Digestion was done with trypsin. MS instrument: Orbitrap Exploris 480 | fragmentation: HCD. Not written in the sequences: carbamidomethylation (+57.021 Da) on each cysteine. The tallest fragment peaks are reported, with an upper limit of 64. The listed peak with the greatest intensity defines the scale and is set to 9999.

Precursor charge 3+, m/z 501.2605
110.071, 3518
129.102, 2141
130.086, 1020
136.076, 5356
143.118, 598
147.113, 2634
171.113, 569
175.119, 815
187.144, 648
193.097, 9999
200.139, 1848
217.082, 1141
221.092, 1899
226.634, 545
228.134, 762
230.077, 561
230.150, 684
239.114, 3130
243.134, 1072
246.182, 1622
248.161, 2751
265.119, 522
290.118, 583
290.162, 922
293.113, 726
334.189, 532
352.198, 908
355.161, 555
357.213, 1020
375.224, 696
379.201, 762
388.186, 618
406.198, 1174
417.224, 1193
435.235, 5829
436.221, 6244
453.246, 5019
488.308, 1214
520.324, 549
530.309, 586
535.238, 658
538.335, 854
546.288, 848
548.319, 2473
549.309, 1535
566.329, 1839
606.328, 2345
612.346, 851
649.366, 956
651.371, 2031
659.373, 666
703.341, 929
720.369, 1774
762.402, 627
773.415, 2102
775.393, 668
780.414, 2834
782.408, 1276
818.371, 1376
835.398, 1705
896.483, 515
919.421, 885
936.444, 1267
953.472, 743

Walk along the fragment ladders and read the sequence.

The neutral mass calculated from the precursor m/z 501.2605 and charge 3+ is 1500.760 Da.

y ions, from the C-terminus, starting at water plus a proton (19.018):
y1 147.113: +128.095 = K
y2 248.161: +101.048 = T
y3 379.201: +131.040 = M
y4 436.221: +57.020 = G
y5 549.309: +113.088 = L/I
y6 606.328: +57.019 = G
y7 720.369: +114.041 = N
y8 835.398: +115.029 = D
y9 936.444: +101.046 = T
Whole peptide (MH+) minus the last y ion: 565.32 = a gap, not read here

b series from the N-terminal end, starting value H+ (1.007):
b2 239.114: +238.107 = a gap that could be H + T
b3 352.198: +113.084 = L/I
b4 453.246: +101.048 = T
b5 566.329: +113.083 = L/I
b7 782.408: +216.079 = a gap that could be D + T, or E + S
b9 953.472: +171.064 = a gap that could be G + N

Putting the steps together: <gap 238.107>LTLTDNGLGMTK. This is not a full sequence. L is written for L/I.

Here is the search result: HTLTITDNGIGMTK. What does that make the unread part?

Gap 238.107 -> HT (238.107)
The whole peptide comes to 1500.761 Da, against 1500.760 measured.

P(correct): 99%
Ion assignments: 147.113: y1 | 248.161: y2 | 379.201: y3 | 436.221: y4 | 549.309: y5 | 606.328: y6 | 720.369: y7 | 835.398: y8 | 936.444: y9 | 239.114: b2 | 352.198: b3 | 453.246: b4 | 566.329: b5 | 334.189: b6 2+ | 782.408: b7 | 953.472: b9 | 129.102: y1-H2O | 130.086: y1-NH3 | 230.150: y2-H2O | 703.341: y7-NH3 | 818.371: y8-NH3 | 919.421: y9-NH3 | 435.235: b4-H2O | 548.319: b5-H2O | 649.366: b6-H2O | 538.335: a5 | 143.118: int. GI-CO | 171.113: int. GI | 217.082: int. TD | 228.134: int. GIG | 230.077: int. DN | 290.118: int. GMT | 110.071: imm(H)